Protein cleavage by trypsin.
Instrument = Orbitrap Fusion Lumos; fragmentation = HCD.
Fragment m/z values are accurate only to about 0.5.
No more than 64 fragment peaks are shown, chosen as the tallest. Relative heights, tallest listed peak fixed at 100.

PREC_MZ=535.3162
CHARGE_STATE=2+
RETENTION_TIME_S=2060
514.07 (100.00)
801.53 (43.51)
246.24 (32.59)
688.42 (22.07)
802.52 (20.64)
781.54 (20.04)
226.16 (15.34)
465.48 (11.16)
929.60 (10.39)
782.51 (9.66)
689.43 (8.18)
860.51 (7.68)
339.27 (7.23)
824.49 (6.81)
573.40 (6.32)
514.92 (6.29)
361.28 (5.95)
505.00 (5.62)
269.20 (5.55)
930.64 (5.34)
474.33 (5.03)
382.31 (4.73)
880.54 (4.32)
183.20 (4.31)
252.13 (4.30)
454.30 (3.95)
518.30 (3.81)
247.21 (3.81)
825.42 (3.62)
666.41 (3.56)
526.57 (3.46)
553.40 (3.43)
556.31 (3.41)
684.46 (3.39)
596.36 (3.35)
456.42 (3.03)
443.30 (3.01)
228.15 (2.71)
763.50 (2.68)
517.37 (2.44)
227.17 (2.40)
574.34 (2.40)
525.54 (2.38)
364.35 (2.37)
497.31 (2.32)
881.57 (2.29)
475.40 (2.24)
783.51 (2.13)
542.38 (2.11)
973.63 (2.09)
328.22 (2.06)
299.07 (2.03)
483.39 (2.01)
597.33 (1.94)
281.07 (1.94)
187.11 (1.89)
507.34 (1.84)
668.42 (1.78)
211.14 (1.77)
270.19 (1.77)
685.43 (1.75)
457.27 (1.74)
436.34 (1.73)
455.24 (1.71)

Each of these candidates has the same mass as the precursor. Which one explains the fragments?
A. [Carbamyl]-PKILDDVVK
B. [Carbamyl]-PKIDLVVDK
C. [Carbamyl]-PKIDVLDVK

C ([Carbamyl]-PKIDVLDVK). Count the b and y ions that match: 8 for A, 9 for B and 14 for C.

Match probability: 85%
Fragment annotation:
246.24: y2
361.28: y3
474.33: y4
573.40: y5
688.42: y6
801.53: y7
929.60: y8
465.48: y8++
269.20: b2
382.31: b3
497.31: b4
596.36: b5
824.49: b7
252.13: b2-NH3
364.35: b3-H2O
574.34: y5 isotope
689.43: y6 isotope
802.52: y7 isotope
825.42: b7 isotope
930.64: y8 isotope